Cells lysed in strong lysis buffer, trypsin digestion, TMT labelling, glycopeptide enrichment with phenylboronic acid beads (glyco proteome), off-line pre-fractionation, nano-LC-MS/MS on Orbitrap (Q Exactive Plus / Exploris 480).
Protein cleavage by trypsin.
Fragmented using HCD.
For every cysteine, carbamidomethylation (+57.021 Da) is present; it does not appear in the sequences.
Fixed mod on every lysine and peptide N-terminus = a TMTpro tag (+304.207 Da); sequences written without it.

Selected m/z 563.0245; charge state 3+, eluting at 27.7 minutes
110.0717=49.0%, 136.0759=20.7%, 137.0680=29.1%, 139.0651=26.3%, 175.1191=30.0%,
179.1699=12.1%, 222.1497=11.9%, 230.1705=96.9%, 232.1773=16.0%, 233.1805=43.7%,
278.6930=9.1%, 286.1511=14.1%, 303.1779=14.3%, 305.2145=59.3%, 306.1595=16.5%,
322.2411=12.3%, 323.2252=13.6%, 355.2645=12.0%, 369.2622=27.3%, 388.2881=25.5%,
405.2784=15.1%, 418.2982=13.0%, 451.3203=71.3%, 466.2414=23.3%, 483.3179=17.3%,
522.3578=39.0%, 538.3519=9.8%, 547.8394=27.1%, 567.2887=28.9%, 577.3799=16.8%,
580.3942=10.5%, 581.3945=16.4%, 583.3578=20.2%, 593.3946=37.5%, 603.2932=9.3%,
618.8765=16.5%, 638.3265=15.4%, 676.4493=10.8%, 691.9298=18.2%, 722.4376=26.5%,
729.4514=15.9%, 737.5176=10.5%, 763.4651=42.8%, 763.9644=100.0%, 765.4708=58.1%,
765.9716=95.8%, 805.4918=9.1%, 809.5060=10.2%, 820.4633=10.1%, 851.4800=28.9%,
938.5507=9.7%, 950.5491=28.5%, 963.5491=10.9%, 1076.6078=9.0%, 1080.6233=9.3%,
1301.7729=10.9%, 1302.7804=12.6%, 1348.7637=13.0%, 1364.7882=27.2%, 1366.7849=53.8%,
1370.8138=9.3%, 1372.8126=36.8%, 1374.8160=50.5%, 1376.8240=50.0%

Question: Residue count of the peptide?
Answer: Its length is 7 residues.

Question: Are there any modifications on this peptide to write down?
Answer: Modifications to report: none.

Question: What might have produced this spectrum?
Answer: KVEEAAK
ID confidence: 0.99

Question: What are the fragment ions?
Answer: 305.21 whole tag, 369.26 b1^2+, 451.32 y1, 483.32 b3^2+, 522.36 y2, 547.84 b4^2+, 583.36 b5^2+, 593.39 y3, 618.88 b6^2+, 722.44 y4, 737.52 b1, 851.48 y5, 950.55 y6